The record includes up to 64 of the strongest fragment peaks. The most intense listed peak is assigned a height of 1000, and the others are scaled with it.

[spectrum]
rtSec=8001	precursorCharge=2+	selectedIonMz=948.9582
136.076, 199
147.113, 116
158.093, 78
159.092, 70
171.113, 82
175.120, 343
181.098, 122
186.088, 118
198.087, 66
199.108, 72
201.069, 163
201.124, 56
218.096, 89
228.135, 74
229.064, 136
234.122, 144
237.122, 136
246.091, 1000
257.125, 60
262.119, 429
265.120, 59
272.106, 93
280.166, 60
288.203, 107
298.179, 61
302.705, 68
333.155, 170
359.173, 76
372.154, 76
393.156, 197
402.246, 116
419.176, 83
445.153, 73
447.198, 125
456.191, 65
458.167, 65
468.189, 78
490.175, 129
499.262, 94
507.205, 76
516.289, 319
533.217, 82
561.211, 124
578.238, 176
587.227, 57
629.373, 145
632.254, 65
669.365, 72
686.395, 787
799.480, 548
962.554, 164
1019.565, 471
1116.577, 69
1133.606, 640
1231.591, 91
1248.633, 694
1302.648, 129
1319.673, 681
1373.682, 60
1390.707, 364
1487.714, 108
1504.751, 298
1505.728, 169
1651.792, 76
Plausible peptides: {"MNFNAADNGYLGLNNLR": "near certain, 99%"}
Mods: none
Formula: C81H125N25O26S
Monoisotopic mass: 1895.8948 Da
Error: +3.7 ppm
Matched intensity: 81%
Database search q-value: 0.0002
From protein: Acyl-coenzyme A oxidase acox-1.2 (acox-1.2, O62137)
Location: 241-257
Species: Caenorhabditis elegans
Labelled peaks:
246.09 → b2
686.40 → y6
1248.63 → y11
1319.67 → y12
1133.61 → y10
799.48 → y7
1019.57 → y9
262.12 → internal-NF
1390.71 → y13
175.12 → y1
516.29 → y4
1504.75 → y14
136.08 → immonium Y
393.16 → b3
578.24 → b5
333.16 → internal-FNA
629.37 → y5
234.12 → internal-NF-28
229.06 → b2-17
490.18 → b4-17
1302.65 → y12-17
447.20 → internal-NFNA
561.21 → b5-17
186.09 → internal-NA
402.25 → y3
1487.71 → y14-17
288.20 → y2
499.26 → y4-17
218.10 → a2
171.11 → internal-LG
158.09 → y1-17
372.15 → internal-NAAD
507.21 → b4
228.14 → internal-LN
669.37 → y6-17
1116.58 → y10-17
632.25 → b6-17
1373.68 → y13-17
257.13 → internal-NAA

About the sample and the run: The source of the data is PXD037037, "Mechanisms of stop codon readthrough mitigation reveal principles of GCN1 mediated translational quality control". The study covers Caenorhabditis elegans and Homo sapiens. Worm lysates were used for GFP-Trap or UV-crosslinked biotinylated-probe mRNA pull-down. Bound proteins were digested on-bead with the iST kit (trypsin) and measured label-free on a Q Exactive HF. Peptides were produced with trypsin as the protease. Mass spectrometer: Q Exactive HF. Fragmentation method: HCD.